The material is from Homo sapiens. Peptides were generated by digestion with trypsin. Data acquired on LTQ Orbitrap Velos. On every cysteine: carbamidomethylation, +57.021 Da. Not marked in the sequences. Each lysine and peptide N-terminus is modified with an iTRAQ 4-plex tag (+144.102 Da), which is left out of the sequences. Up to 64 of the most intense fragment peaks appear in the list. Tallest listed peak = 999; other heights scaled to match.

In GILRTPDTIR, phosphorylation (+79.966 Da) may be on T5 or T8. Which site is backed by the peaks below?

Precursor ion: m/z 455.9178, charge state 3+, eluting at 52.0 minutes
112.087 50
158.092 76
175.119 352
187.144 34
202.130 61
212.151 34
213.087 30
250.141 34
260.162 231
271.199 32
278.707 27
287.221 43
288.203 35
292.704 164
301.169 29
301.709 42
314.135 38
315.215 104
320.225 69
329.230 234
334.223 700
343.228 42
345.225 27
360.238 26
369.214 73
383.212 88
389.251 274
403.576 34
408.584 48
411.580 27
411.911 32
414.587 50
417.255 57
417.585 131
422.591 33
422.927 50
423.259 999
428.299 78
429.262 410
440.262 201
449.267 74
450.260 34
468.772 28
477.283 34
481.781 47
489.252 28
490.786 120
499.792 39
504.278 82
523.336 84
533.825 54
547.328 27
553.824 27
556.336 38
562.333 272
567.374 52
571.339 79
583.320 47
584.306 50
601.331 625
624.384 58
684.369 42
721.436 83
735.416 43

Site: T5. Peptide: GILRT[Phospho]PDTIR. On the basis of b5^2+ at 383.212, y3 at 389.251 and y5 at 601.331, the site that fits is T5, not T8.

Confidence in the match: 0.99
Labelled peaks: 423.259 [precursor-98^3+] | 334.223 [b5-98^2+] | 601.331 [y5] | 175.119 [y1] | 389.251 [y3] | 440.262 [b7-98^2+] | 292.704 [b4^2+] | 490.786 [b8-98^2+] | 315.215 [b2] | 383.212 [b5^2+] | 504.278 [y4] | 428.299 [b3] | 158.092 [y1-17] | 202.130 [b1] | 533.825 [y9-98^2+] | 567.374 [b4-17] | 584.306 [y5-17] | 112.087 [imm. R-17] | 583.320 [y5-18] | 287.221 [a2] | 684.369 [y6-98] | 314.135 [PDT internal] | 288.203 [y2] | 477.283 [y8-98^2+] | 213.087 [PD internal] | 301.169 [y5^2+] | 489.252 [b7^2+] | 547.328 [b9-98^2+]